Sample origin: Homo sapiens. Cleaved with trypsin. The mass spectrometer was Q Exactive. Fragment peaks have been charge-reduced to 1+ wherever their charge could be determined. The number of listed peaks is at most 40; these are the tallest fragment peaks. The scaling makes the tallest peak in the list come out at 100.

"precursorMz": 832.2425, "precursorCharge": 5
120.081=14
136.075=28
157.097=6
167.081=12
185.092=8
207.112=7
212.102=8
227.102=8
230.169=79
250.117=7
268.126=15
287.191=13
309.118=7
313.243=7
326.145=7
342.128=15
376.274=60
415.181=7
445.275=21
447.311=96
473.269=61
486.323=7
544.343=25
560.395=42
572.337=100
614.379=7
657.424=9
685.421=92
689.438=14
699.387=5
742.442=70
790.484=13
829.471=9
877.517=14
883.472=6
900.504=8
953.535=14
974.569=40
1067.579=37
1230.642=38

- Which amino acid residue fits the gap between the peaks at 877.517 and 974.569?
  The spacing of 97.052 matches proline (P), whose residue mass is 97.053.

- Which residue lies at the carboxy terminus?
  That is lysine (K).

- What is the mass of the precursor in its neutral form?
  The neutral mass is 4156.176 Da, from (m/z − 1.00728) × 5.

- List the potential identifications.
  {"[+229.1629]-GWVLGPNNYYSFASQQQK[+229.1629]PEDTTIPSTELAK[+229.1629]": "firm"}

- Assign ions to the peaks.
  b3: 572.337
y2: 447.311
b4: 685.421
cleaved tag: 230.169
b5: 742.442
b2: 473.269
y1: 376.274
y3: 560.395
y7: 974.569
b9: 1230.642
b8: 1067.579
imm(Y): 136.075
a3: 544.343
a2: 445.275
internal PED: 342.128
imm(F): 120.081
y4: 689.438
y6: 877.517
b7: 953.535
b1: 287.191
y5: 790.484
internal PS-H2O: 167.081
a4: 657.424
internal PE: 227.102
internal PS: 185.092
internal PN: 212.102
internal QK[+229.1629]: 486.323
internal PSTE: 415.181
internal PNN: 326.145
internal QQK[+229.1629]: 614.379
internal PS-CO: 157.097
internal K[+229.1629]PED: 699.387